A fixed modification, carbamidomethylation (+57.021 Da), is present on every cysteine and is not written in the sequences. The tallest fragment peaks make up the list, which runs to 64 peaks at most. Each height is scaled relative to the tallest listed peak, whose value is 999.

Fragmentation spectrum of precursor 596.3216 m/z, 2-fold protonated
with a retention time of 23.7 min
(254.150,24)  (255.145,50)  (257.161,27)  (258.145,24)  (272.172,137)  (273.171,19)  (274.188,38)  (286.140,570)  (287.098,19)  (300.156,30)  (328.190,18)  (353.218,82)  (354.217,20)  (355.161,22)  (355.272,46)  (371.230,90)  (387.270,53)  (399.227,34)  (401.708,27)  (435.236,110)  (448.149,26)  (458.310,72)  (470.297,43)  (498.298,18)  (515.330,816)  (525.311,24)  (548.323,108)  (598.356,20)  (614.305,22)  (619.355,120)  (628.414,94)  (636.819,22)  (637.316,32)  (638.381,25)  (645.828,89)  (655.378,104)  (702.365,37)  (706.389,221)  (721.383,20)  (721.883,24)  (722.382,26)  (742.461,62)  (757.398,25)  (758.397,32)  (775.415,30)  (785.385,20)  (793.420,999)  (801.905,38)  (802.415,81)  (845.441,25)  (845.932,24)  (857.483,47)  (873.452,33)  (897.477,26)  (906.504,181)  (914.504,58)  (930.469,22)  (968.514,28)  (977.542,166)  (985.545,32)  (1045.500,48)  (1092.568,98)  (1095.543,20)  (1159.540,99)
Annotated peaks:
  793.420 y7+
  286.140 b3+
  706.389 y6+
  906.504 y8+
  977.542 y9+
  272.172 y2+
  619.355 y5+
  435.236 y3+
  548.323 y4+
  1092.568 y10+
  371.230 a4+
  255.145 y2-NH3+
  399.227 b4+
  775.415 y7-H2O+
  300.156 int(DAI)
  258.145 a3+
ID: VDAISSALYPR
Confidence: 0.50
Runners-up: VDALSSALYPR [0.50]
The sequence fits with Ile and with Leu.
Neutral mass: 1190.629 Da
Probable co-eluting peptide: KLLDQGM[Oxidation]AGDNIGALVR (3+), giving y2+ 274.188, b3+ 355.272, y3+ 387.270, y4+ 458.310, b4+ 470.297, y5+ 515.330, b5+ 598.356, y6+ 628.414, b6+ 655.378, y7+ 742.461, b7+ 802.415, y8+ 857.483, b8+ 873.452, y9+ 914.504, b9+ 930.469, y10+ 985.545, b10+ 1045.500, b11+ 1159.540

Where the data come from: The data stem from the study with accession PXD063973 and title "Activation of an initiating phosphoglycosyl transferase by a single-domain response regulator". Biological source: Myxococcus xanthus DK 1622. For digestion, trypsin was used. For these measurements the instrument was Orbitrap Exploris 480 and fragmentation was done by HCD.